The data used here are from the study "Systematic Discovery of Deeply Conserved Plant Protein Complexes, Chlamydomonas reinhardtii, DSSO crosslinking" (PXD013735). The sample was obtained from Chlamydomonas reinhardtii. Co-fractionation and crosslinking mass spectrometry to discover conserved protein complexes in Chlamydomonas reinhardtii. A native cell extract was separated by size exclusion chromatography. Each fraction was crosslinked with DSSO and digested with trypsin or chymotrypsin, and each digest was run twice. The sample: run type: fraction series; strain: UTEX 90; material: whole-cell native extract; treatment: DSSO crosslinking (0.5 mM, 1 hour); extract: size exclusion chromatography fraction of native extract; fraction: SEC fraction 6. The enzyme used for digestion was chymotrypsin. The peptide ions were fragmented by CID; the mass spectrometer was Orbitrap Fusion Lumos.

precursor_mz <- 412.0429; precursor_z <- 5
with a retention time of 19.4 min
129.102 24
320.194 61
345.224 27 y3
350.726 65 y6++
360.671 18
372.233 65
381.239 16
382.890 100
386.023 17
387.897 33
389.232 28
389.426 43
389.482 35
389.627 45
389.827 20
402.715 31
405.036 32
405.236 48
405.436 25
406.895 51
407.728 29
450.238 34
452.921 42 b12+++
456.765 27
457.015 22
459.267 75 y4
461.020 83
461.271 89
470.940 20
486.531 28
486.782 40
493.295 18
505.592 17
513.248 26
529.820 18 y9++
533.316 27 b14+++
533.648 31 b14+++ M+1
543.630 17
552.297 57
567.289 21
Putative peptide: SKGNLKELQTKEIKNGRL
Confidence: 0.60
Not ruled out: anything else, probability 0.40